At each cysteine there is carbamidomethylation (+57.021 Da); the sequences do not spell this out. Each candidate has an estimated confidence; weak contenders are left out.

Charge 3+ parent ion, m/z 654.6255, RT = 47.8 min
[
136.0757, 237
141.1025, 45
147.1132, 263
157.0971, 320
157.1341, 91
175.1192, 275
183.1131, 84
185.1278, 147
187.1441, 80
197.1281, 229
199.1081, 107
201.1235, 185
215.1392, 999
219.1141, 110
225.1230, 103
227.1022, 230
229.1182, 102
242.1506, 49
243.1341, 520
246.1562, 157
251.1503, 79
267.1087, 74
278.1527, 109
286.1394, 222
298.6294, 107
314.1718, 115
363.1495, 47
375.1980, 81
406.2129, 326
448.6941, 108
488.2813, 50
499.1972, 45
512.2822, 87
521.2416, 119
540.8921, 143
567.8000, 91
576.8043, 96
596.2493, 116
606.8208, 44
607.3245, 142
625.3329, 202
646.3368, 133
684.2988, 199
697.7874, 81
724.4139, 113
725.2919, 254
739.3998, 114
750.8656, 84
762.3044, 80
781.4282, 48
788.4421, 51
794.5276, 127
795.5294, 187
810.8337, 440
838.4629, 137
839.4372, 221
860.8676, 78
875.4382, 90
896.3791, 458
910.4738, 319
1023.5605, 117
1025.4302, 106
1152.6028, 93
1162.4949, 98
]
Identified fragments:
147.1132	y1
278.1527	y2
406.2129	y4
521.2416	y5
684.2988	y6
896.3791	y8
448.6941	y8²⁺
1025.4302	y9
1162.4949	y10
697.7874	y12²⁺
762.3044	y13²⁺
810.8337	y14²⁺
540.8921	y14³⁺
243.1341	b2
225.1230	b2-H2O
215.1392	a2
197.1281	internal-VP
199.1081	internal-PE-CO
227.1022	internal-PE
267.1087	internal-HE
499.1972	internal-EMTH
596.2493	internal-PEMTH
725.2919	internal-PEMTHE
136.0757	imm. Y
Putative peptide: EIVPEMTHEPDYDGAMK
Confidence: very high, 99%
Chemical formula: C84H128N20O30S2
Precursor error: +0.0 ppm
Intensity explained: 53%
Backbone bonds with an ion: 12 of 16
Protein: Thiol peroxidase (tpx, Q1CYA4)
Residues: 149-165
Taxon: Myxococcus xanthus

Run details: The sample was prepared from Myxococcus xanthus DK 1622. Sample details: strain: DK1622 derivative. Proteins were cut into peptides with trypsin. Data acquired on Q Exactive.